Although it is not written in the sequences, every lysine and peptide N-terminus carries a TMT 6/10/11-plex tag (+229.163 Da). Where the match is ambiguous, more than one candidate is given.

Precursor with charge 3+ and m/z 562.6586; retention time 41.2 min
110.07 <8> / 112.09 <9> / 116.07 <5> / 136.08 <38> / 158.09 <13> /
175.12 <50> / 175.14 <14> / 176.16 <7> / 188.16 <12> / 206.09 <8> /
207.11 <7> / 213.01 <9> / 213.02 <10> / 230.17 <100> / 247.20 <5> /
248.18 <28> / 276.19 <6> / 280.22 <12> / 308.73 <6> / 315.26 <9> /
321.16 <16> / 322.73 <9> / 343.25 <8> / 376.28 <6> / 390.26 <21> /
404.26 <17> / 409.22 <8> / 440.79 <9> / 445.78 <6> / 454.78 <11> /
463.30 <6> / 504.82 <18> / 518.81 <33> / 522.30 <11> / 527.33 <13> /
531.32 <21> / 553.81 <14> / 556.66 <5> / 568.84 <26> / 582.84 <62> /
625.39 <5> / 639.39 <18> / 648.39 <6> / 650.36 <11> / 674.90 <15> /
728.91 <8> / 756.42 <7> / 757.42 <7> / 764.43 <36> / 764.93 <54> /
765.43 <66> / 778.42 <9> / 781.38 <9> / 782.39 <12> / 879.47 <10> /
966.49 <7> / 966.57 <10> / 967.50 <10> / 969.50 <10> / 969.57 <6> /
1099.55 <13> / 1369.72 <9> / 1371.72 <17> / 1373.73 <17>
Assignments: y1+ +R = 175.12; y3+ +AY = 409.22; y4+ +L = 522.30; y5+ +Q = 650.36; y6+ +Q = 778.42; y7+ +T = 879.47; y9+ +GY = 1099.55; b2++ +KG = 322.73; b3++ +Y = 404.26; b4++ +T = 454.78; b5++ +Q = 518.81; b6++ +Q = 582.84; b7++ +L = 639.39; b8++ +A = 674.90; y1-NH3+ = 158.09; y2-NH3+ = 321.16; b4-H2O++ = 445.78; parent-H2O+++ = 556.66; imm(R-NH3) = 112.09; imm(Y) = 136.08; intact tag = 230.17
Matches:
1. KGYTQQLAYR 99%
Modified residues: only the fixed ones; Formula: C71[13C]8H126N18[15N]2O20; Calculated monoisotopic mass: 1684.9666 Da; Share of listed intensity explained: 44%; Backbone bonds with an ion: 9 of 9; Source protein: Complement C3 (C3, A0A9L0RG95); Protein's organism: Equus caballus

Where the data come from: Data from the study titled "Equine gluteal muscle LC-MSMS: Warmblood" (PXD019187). Sample source (organism): Equus caballus. Sample details: strain: Warmblood; material: gluteus medius muscle; mixed groups: myofibrillar myopathy and control horses in one TMT10 set; extract: RIPA buffer protein extract, tryptic peptides. Enzyme used for proteolysis: trypsin. For these measurements the instrument was Q Exactive HF.